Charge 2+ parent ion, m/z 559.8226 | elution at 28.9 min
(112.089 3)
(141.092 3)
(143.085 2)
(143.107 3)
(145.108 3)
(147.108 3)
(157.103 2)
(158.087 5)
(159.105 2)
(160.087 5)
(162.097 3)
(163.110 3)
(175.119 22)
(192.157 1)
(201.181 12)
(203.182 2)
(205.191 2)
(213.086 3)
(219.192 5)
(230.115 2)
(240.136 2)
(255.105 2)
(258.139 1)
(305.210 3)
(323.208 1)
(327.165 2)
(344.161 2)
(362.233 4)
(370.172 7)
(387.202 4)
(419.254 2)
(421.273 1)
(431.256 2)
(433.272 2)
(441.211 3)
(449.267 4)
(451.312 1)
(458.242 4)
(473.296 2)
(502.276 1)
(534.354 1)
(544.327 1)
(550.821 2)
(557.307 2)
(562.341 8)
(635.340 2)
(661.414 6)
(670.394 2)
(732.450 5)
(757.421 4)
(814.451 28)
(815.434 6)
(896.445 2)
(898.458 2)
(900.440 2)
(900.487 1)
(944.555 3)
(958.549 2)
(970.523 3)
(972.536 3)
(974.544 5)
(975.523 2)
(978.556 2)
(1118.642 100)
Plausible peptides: {"[iTRAQ8plex]-GSLVAPDR": 0.90}
Elemental formula: C41[13C]7H83N14[15N]O15 | Mass error: -8.2 ppm | Intensity explained: 56% | Backbone bonds with an ion: 6 of 7 | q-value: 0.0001 | From protein: Alanine--tRNA ligase, cytoplasmic (AARS1, P49588) | Location: 626-633 | Protein's organism: Homo sapiens | Measured neutral mass: 1117.631 Da | Stretches of unproven order: P6-D7
Annotation: y1 175.119, y3 387.202, y4 458.242, y5 557.307, y6 670.394, y7 757.421, b1 362.233, b2 449.267, b3 562.341, b4 661.414, b5 732.450, y3-NH3 370.172, y4-NH3 441.211, b2-H2O 431.256, a2 421.273, a3 534.354, precursor-H2O^2 550.821, precursor 1118.642, whole tag 305.210

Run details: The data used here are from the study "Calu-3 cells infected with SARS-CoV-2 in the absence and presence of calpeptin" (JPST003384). Species sampled: Homo sapiens. Experimental condition: strain: Calu-3; material: cells. Cleaved with trypsin. Analysis was carried out on TripleTOF 5600.